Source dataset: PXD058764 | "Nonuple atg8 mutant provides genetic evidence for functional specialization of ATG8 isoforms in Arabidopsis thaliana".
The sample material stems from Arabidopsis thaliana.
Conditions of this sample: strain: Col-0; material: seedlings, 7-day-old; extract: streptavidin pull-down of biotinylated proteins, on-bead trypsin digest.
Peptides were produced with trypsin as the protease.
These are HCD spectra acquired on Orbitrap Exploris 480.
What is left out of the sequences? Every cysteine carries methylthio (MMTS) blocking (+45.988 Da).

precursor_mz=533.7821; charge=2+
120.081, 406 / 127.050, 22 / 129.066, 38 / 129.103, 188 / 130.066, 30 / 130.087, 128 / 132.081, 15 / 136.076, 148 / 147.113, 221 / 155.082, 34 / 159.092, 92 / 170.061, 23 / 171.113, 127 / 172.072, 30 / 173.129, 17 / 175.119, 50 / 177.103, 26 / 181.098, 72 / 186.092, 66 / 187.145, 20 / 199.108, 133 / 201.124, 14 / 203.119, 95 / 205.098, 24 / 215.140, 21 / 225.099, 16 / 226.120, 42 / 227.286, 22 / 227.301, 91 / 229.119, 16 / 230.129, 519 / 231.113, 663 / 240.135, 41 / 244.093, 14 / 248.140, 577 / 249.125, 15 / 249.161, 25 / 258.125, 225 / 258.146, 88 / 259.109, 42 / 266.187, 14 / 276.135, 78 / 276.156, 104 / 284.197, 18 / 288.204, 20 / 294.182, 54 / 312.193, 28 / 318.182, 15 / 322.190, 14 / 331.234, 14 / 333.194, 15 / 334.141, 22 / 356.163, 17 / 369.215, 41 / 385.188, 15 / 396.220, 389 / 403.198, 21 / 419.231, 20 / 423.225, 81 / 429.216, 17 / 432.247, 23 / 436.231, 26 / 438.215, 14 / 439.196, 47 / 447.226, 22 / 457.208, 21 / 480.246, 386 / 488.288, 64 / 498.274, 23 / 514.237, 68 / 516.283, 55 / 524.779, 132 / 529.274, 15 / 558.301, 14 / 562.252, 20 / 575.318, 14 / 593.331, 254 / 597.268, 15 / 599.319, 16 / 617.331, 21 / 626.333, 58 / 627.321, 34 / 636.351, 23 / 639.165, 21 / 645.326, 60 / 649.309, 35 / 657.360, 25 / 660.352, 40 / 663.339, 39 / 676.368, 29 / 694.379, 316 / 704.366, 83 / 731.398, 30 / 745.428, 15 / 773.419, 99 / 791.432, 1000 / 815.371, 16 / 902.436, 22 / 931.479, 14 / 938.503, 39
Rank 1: QFPTIGFEK 0.99
PTMs: none; Monoisotopic mass: 1065.5495 Da; Error: +0.1 ppm; Share of listed intensity explained: 66%; Bonds covered: 8 of 8; Residues the ladder does not order: none
Ions assigned: y1 (147.113), y2 (276.156), y3 (423.225), y4 (480.246), y5 (593.331), y6 (694.379), y7 (791.432), y7^2+ (396.220), y8 (938.503), b2 (276.135), y1-H2O (129.103), y1-NH3 (130.087), y2-H2O (258.146), y5-H2O (575.318), y6-H2O (676.368), y7-H2O (773.419), b2-H2O (258.125), b2-NH3 (259.109), b3-NH3 (356.163), b4-NH3 (457.208), b6-H2O (626.333), b6-NH3 (627.321), b8-H2O (902.436), a2 (248.140), prec-H2O^2+ (524.779), int. IG (171.113), int. GF-CO (177.103), int. PT-H2O (181.098), int. TI-CO (187.145), int. PT (199.108), int. GF (205.098), int. TI (215.140), int. PTI-H2O (294.182), int. PTI (312.193), int. IGF (318.182), int. GFE (334.141), int. PTIG (369.215), int. TIGF (419.231), int. IGFE (447.226), int. PTIGF (516.283), int. PTIGFE (645.326), imm(F) (120.081)